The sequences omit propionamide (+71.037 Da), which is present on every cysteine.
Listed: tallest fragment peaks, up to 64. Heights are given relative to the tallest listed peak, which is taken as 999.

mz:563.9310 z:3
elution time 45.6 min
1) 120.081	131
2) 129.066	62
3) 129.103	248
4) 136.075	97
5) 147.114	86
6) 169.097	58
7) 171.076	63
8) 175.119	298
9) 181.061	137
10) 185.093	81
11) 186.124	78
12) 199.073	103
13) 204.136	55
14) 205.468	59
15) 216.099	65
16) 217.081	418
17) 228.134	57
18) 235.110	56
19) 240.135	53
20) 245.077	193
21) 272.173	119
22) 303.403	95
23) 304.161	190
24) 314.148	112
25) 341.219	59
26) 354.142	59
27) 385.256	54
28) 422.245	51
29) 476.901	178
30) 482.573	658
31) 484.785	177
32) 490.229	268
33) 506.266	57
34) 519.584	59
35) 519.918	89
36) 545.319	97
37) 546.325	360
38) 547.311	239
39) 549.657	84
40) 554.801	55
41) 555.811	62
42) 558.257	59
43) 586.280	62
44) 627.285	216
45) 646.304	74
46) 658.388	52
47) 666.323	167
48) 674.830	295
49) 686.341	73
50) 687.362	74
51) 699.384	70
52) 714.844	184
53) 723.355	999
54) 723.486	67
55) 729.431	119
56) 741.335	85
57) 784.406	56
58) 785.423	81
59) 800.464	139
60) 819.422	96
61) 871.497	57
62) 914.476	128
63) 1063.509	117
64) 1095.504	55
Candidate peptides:
* DEPPRAPWNHGEER | 99%
PTMs: none
Elemental formula: C72H104N24O24
Calculated monoisotopic mass: 1688.7655 Da
Precursor mass error: +3.3 ppm
Intensity explained: 49%
Cleavages seen: 9 of 13
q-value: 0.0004
Organism: Homo sapiens
Neutral mass: 1688.771 Da
Order not shown by the fragments: D1-E2, P4-R5, P7-W8, G11-E12
Fragment matches:
169.097 → internal AP
175.119 → y1
217.081 → a2
245.077 → b2
304.161 → y2
314.148 → y5++
482.573 → y12+++
490.229 → y4
558.257 → p-NH3+++
627.285 → y5
666.323 → b6
674.830 → y11++
714.844 → y12-NH3++
723.355 → y12++
741.335 → y6
1063.509 → b9
1095.504 → y9

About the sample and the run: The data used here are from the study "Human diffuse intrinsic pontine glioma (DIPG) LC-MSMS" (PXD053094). Taxon: Homo sapiens. Experimental condition: material: anti-Flag immunoprecipitate from whole-cell lysate; extract: Flag affinity pull-down, SDS-PAGE gel bands. The proteins were cleaved with trypsin. The instrument was Q Exactive HF, and the fragmentation method was HCD.